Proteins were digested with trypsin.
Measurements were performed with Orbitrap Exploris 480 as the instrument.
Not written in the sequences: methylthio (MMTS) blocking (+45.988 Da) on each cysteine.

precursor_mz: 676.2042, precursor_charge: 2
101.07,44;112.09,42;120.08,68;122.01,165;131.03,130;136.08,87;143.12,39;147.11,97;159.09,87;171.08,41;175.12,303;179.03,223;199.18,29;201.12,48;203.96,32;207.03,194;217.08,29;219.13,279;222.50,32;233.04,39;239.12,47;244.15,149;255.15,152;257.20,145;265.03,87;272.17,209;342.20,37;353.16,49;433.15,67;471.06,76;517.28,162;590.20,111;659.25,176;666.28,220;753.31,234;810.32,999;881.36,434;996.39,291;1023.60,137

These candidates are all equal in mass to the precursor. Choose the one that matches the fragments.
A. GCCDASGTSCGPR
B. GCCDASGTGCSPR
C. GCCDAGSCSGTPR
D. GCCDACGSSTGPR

GCCDAGSCSGTPR, option C.

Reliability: very strong, 99%
Peak assignments:
y(8) 810.32
y(9) 881.36
y(1) 175.12
y(10) 996.39
y(7) 753.31
a(2) 179.03
y(6) 666.28
b(2) 207.03
y(5) 517.28
y(2)-NH3 255.15
int. CD 265.03
b(4) 471.06
immonium R-NH3 112.09